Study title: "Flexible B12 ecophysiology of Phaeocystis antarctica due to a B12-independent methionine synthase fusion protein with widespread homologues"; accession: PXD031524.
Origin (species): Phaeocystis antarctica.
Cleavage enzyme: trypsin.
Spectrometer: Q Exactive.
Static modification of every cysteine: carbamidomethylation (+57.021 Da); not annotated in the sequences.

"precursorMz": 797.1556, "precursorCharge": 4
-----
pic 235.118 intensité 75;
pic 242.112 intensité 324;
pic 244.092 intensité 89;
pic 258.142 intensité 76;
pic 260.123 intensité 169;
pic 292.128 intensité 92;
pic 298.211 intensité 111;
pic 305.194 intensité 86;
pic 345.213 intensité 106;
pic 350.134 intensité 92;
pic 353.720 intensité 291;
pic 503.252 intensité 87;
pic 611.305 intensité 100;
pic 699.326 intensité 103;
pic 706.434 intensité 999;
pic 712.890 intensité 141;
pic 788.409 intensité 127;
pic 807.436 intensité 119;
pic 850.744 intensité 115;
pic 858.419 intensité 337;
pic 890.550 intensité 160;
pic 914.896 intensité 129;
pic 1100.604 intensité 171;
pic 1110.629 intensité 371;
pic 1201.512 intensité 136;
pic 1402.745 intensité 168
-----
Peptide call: TTGIVM[Oxidation]DSGDGVSHTVPIYEGYALPHAILR (0.60)
Fragment ions: 305.19 [y(5)++]; 706.43 [y(6) +P]; 353.72 [y(6)++]; 890.55 [y(8) +AL]; 1110.63 [y(10) +GY]; 1402.75 [y(12) +YE]; 260.12 [b(3) +TTG]; 242.11 [b(3)-H2O]; 235.12 [internal PH]; 292.13 [internal GYA]; 298.21 [internal AIL]; 350.13 [internal YEG]; 503.25 [internal PIYE]